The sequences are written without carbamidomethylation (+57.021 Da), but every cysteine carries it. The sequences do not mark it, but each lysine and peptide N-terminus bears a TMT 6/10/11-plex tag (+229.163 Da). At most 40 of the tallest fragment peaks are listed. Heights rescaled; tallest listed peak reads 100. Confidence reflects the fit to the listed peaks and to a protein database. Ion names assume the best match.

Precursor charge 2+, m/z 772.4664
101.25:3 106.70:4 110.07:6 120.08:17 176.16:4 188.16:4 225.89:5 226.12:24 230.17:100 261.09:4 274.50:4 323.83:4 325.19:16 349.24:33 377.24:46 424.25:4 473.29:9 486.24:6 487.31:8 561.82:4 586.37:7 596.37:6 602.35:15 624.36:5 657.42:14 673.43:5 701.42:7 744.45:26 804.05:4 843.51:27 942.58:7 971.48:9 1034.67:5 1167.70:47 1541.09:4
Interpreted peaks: 120.08 is Imm-F; 226.12 is int PQ; 230.17 is cleaved tag; 325.19 is int PQV; 349.24 is a1; 377.24 is b1; 473.29 is y2; 586.37 is y3; 602.35 is b3; 657.42 is y4; 701.42 is b4; 744.45 is y5; 843.51 is y6; 942.58 is y7; 1167.70 is y9
Suggested sequence: FPQVVSALD[Dehydrated]K
Probability: 90%
Alternative assignments: n/a
Mods: dehydration on D9 | Molecular formula: C67[13C]8H120N14[15N]2O18 | Intensity explained: 80% | Bond coverage: 7 of 9 | From protein: Ephrin type-B receptor 4 (EPHB4, P54760) | Observed mass: 1542.918 Da | Residues whose order the peaks leave open: P2-Q3, D9-K10

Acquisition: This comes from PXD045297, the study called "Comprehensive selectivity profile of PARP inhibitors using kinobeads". Organism of origin: Homo sapiens. The sample: material: lysate mix of HEK293, K-562, HepG2 cells and placenta; method: kinobeads pull-down, TMT labelled. For digestion, trypsin was used.